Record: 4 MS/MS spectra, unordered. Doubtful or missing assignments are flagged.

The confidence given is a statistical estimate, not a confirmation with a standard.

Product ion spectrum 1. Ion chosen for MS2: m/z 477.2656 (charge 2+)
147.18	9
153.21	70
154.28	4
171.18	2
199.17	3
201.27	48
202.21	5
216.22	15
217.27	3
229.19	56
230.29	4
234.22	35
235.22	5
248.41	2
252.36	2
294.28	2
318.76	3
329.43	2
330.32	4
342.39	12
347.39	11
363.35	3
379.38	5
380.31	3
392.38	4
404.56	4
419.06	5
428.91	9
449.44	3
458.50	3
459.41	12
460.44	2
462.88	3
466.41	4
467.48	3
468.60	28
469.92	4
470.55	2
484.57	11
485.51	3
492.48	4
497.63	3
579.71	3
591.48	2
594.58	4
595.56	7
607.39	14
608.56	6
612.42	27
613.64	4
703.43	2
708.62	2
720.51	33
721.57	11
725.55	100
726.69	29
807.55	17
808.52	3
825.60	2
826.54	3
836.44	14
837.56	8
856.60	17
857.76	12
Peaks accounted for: y1 +K (147.18); y2 +S (234.22); y3 +I (347.39); y4 +H (484.57); y5 +Q (612.42); y6 +L (725.55); y6(2+) (363.35); y7 +M (856.60); y7(2+) (428.91); b2 +PM (229.19); b3 +L (342.39); b5 +QH (607.39); b6 +I (720.51); b7 +S (807.55); y2-18 (216.22); y3-17 (330.32); y4-18 (466.41); b6-17 (703.43); a2 (201.27); parent-18(2+) (468.60); y4 13C (485.51); b5 13C (608.56); b6 13C (721.57); y6 13C (726.69); b7 13C (808.52); y7 13C (857.76)
Call: PMLQHISK
How sure: 0.99
Modified residues: none
Calculated mass: 952.5164 Da
Intensity explained: 70%
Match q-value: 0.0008
Neutral mass: 952.517 Da
Termini: one end was not made by the enzyme

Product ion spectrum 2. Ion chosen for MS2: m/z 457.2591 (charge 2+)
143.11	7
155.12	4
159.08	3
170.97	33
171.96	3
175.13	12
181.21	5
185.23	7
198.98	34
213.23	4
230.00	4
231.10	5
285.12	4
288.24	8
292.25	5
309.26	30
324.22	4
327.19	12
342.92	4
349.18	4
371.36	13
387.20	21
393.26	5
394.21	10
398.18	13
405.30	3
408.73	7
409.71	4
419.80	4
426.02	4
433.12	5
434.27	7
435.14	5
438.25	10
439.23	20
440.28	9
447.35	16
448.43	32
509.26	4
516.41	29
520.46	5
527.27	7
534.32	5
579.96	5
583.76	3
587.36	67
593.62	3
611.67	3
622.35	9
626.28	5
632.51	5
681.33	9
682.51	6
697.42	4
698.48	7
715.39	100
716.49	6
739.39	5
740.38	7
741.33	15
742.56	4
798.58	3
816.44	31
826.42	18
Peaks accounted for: y1 +R (175.13); y2 +L (288.24); y3 +V (387.20); y4 +E (516.41); y5 +A (587.36); y6 +Q (715.39); y7 +T (816.44); y7(2+) (408.73); b2 +PT (198.98); b3 +Q (327.19); b4 +A (398.18); b5 +E (527.27); b6 +V (626.28); b7 +L (739.39); y6-18 (697.42); y6-17 (698.48); b3-18 (309.26); b5-18 (509.26); a2 (170.97); parent-18(2+) (448.43); y6 13C (716.49)
Call: PTQAEVLR
How sure: 0.99
Modified residues: none
Calculated mass: 912.5029 Da
Intensity explained: 63%
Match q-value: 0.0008
Neutral mass: 912.504 Da
Termini: one end was not made by the enzyme

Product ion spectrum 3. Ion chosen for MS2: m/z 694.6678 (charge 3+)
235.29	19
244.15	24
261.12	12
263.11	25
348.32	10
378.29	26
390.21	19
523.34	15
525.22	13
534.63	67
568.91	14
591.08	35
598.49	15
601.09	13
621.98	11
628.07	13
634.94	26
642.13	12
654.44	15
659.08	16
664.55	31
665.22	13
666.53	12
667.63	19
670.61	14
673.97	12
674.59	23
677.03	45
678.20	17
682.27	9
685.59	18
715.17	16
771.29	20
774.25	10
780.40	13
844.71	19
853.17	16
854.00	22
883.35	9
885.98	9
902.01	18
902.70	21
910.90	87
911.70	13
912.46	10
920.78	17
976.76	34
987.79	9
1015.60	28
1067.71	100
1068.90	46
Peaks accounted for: y2 +KN (261.12); y3 +S (348.32); y5 +HI (598.49); y9 (1067.71); y9(2+) (534.63); y10(2+) +L (591.08); y11(2+) +F (664.55); y12(2+) +T (715.17); y14(2+) +FE (853.17); y15(2+) +D (910.90); b2 +MM (263.11); b3 +D (378.29); b4 +F (525.22); b5 +E (654.44); b8 +TFL (1015.60); a2 (235.29); y9 13C (1068.90)
Call: MMDFETFLPMLQHISKN
How sure: 0.99
Modified residues: none
Calculated mass: 2080.9784 Da
Intensity explained: 49%
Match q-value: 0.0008
Neutral mass: 2080.982 Da
Termini: one end was not made by the enzyme

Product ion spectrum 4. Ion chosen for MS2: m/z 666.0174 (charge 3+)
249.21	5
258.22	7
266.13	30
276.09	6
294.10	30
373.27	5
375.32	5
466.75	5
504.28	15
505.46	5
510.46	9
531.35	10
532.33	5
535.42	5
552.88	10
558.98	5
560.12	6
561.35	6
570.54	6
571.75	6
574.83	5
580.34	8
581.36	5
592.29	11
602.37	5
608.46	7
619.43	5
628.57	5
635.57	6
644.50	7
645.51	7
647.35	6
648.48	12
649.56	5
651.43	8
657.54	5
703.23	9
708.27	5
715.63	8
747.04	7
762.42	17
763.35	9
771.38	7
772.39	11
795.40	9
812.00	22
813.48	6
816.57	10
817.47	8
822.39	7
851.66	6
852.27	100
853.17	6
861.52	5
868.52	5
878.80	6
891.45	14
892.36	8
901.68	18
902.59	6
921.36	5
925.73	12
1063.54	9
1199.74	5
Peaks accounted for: y4 (504.28); y5 +D (619.43); y14(2+) (795.40); y15(2+) +L (852.27); y16(2+) +V (901.68); b2 +[Carbamidomethyl]-HV (294.10); b13(2+) (747.04); b16(2+) +EVE (925.73); y2-18 (258.22); b5-18 (561.35); a2 (266.13); y4 13C (505.46)
Call: [Carbamidomethyl]-HVLATLGERLTEDEVEK
How sure: 0.50
Other possibilities: H[Carbamidomethyl]VLATLGERLTEDEVEK, probability 0.40
The peaks do not settle the modification site.
Neutral mass: 1995.030 Da

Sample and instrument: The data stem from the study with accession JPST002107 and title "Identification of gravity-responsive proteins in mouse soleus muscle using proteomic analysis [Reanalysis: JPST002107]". The sample originates from Mus musculus. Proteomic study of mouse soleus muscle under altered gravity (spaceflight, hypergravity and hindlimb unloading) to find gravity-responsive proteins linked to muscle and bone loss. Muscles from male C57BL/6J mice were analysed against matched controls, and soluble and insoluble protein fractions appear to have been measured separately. Sample conditions: strain: C57BL/6J; material: soleus muscle; treatment: spaceflight. The protease used was trypsin. Data were collected on LTQ Orbitrap Elite. The fragment scans are low resolution (about ±0.5 m/z).